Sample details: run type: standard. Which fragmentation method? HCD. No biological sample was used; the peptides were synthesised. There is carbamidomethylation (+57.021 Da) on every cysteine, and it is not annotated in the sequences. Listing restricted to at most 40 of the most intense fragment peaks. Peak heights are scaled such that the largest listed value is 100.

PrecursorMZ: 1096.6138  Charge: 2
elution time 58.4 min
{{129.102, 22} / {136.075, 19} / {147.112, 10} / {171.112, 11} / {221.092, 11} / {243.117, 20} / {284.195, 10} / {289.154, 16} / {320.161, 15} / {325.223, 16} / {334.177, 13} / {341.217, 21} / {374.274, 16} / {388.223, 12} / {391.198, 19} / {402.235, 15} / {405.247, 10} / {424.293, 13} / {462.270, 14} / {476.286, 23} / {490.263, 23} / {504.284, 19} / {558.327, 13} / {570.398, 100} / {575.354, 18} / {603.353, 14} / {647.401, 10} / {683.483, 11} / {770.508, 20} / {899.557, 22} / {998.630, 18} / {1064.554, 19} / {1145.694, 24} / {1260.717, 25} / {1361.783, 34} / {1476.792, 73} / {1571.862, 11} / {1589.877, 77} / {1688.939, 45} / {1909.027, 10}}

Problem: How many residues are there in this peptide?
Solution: 20 residues in total.

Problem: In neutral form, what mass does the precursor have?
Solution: 2191.213 Da, found by subtracting 1.00728 from the m/z and multiplying the difference by 2.

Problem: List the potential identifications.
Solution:
- GLIGYVLDTDFVESLPVKVK, high, 99%

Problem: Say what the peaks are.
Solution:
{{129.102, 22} y1-H2O / {136.075, 19} immonium Y / {147.112, 10} y1 / {171.112, 11} b2 / {221.092, 11} int GY / {243.117, 20} ? / {284.195, 10} b3 / {289.154, 16} ? / {320.161, 15} int GYV / {325.223, 16} int PVK / {334.177, 13} int IGY / {341.217, 21} b4 / {374.274, 16} y3 / {388.223, 12} ? / {391.198, 19} ? / {402.235, 15} ? / {405.247, 10} ? / {424.293, 13} int PVKV / {462.270, 14} ? / {476.286, 23} a5 / {490.263, 23} ? / {504.284, 19} b5 / {558.327, 13} ? / {570.398, 100} y5 / {575.354, 18} a6 / {603.353, 14} b6 / {647.401, 10} ? / {683.483, 11} y6 / {770.508, 20} y7 / {899.557, 22} y8 / {998.630, 18} y9 / {1064.554, 19} ? / {1145.694, 24} y10 / {1260.717, 25} y11 / {1361.783, 34} y12 / {1476.792, 73} y13 / {1571.862, 11} y14-H2O / {1589.877, 77} y14 / {1688.939, 45} y15 / {1909.027, 10} y17}

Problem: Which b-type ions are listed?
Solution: b2, b3, b4, b5 and b6.

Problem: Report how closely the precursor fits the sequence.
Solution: Using the theoretical m/z of 1096.6143, one obtains an error of -0.4 ppm.